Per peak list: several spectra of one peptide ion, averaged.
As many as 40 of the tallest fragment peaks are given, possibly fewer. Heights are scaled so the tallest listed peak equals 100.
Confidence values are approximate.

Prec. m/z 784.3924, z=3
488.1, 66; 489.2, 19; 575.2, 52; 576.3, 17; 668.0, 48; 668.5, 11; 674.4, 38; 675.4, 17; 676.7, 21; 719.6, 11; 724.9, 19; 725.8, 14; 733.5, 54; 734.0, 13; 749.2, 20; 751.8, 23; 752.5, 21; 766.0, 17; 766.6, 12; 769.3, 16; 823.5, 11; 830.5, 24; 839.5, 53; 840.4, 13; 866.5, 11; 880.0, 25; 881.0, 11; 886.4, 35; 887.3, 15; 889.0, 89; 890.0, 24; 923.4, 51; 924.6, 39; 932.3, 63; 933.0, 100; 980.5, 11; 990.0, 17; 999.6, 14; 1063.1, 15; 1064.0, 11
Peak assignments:
488.1,y4
575.2,y5
674.4,y6
886.4,y8
999.6,y9
676.7,b13++
733.5,b14++
839.5,b16++
889.0,b17++
932.3,b18++
1063.1,b20++
769.3,y7-H2O
830.5,b16-H2O++
880.0,b17-H2O++
980.5,b19-H2O++
489.2,y4 isotope
576.3,y5 isotope
675.4,y6 isotope
887.3,y8 isotope
Peptide: ELEHQLNDSGASAIVIVSNFAH
Probability: 90%
Modified residues: none
Formula: C102H159N29O35
Explained intensity: 57%
Bond coverage: 6 of 21
Source protein: Long-chain-fatty-acid--CoA ligase (fadD, P69451)
Position in protein: 112-133

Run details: The sample material stems from Escherichia coli. These are CID spectra. Fragment masses are of low resolution, good to about 0.5 m/z.